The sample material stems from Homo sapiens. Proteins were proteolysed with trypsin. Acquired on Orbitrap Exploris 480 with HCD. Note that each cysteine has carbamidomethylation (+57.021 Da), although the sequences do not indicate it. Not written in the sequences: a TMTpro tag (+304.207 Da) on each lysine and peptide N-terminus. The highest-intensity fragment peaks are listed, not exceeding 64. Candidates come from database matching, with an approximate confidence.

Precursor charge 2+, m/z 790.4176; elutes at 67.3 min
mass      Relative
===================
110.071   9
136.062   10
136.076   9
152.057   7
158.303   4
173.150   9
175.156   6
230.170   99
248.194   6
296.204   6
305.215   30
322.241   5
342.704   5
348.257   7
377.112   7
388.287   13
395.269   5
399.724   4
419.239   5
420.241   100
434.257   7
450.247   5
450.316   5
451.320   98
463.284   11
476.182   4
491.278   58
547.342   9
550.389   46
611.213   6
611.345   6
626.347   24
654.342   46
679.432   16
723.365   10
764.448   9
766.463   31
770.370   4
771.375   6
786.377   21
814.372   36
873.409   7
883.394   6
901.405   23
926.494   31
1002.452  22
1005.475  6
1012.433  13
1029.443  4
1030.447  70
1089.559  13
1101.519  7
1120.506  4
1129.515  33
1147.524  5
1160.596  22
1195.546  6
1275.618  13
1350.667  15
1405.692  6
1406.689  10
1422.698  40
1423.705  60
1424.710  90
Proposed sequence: DAYCSEVK
Match confidence: near certain
Formula: C56[13C]14H112N12[15N]4O22S
Theoretical neutral mass: 1578.8209 Da
Intensity explained: 60%
Protein: Microtubule-associated protein 1B (MAP1B, P46821)
Location: 1225-1232
Neutral mass: 1578.821 Da
Peak identities: immonium Y 136.076, whole tag 305.215, CSE internal 377.112, b1 420.241, y1 451.320, a2 463.284, CSEV internal 476.182, b2 491.278, y2 550.389, a3 626.347, b3 654.342, y3 679.432, y4 766.463, a4 786.377, b4 814.372, a5 873.409, b5-18 883.394, b5 901.405, y5 926.494, a6 1002.452, b6-18 1012.433, b6 1030.447, y6 1089.559, a7 1101.519, b7 1129.515, y7 1160.596